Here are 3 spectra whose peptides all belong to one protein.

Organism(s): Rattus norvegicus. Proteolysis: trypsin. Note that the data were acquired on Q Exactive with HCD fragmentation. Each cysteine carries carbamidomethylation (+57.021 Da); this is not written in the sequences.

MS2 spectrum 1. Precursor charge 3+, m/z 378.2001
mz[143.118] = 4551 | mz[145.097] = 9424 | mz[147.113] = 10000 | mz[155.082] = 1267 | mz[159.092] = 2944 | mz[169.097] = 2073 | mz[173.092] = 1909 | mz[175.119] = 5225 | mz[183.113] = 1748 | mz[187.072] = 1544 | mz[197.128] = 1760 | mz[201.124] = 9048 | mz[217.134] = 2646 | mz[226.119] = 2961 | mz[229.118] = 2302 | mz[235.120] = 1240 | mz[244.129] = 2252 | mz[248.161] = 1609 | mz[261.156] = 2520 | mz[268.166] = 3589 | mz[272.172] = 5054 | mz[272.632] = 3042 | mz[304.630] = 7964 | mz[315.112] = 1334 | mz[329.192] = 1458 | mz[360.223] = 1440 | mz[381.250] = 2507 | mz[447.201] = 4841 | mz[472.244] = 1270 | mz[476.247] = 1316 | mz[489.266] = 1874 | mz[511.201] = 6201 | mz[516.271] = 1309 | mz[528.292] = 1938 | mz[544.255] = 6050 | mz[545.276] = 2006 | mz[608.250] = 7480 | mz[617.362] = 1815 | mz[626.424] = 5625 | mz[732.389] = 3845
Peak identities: [(147.113, "y1 +K"), (261.156, "y2 +N"), (360.223, "y3 +V"), (489.266, "y4 +E"), (617.362, "y5 +K"), (732.389, "y6 +D"), (516.271, "y9²⁺ +ADL"), (173.092, "b2 +TA"), (244.129, "y2-NH3"), (472.244, "y4-NH3"), (155.082, "b2-H2O"), (145.097, "a2")]
Rank 1: TADLDKEVNK
ID confidence: 99%

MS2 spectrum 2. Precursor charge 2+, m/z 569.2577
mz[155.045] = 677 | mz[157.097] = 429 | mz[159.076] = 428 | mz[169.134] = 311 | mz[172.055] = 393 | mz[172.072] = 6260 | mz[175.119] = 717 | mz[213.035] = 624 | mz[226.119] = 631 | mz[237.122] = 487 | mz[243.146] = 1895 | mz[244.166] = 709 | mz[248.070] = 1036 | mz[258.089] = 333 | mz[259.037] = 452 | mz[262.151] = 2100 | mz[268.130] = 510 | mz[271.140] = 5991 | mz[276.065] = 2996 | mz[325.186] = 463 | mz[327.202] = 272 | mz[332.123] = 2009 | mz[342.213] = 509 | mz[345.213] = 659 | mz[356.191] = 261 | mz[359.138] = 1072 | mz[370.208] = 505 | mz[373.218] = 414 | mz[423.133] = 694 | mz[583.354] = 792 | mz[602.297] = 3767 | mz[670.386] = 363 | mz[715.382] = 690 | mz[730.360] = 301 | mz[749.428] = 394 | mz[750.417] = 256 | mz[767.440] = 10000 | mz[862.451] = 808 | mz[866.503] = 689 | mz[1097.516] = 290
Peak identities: [(244.166, "y2 +PK"), (345.213, "y3 +T"), (602.297, "y5 +PC"), (715.382, "y6 +I"), (862.451, "y7 +F"), (276.065, "b2 +DC"), (423.133, "b3 +F"), (327.202, "y3-H2O"), (248.070, "a2"), (359.138, "internal-PCT")]
Rank 1: DCFIPCTPK
ID confidence: 99%

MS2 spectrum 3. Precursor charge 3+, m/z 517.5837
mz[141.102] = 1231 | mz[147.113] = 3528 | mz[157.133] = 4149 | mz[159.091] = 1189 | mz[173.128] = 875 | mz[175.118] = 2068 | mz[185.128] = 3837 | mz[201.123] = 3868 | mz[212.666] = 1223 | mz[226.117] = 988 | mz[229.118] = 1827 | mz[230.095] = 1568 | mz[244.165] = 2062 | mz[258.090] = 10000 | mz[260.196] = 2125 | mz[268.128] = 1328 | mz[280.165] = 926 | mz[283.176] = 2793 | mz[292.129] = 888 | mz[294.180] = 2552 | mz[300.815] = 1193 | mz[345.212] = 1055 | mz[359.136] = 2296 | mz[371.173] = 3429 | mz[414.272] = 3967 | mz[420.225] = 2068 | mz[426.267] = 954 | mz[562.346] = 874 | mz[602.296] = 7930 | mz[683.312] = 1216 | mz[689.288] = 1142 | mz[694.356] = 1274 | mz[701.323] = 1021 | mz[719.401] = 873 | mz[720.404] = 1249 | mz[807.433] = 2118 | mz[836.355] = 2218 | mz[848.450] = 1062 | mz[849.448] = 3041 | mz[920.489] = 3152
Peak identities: [(147.113, "y1 +K"), (244.165, "y2 +P"), (345.212, "y3 +T"), (602.296, "y5 +PC"), (689.288, "b6"), (836.355, "b7 +F"), (268.128, "b3-H2O"), (359.136, "internal-PCT"), (371.173, "internal-IPC")]
Rank 1: GDLKDCFIPCTPK
ID confidence: 99%

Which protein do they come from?
C-1-tetrahydrofolate synthase, cytoplasmic (Mthfd1, P27653).

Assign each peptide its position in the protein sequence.
GDLKDCFIPCTPK (138-150), DCFIPCTPK (142-150), TADLDKEVNK (199-208).

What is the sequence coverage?
Coverage by residue: 23 of 935 (2%).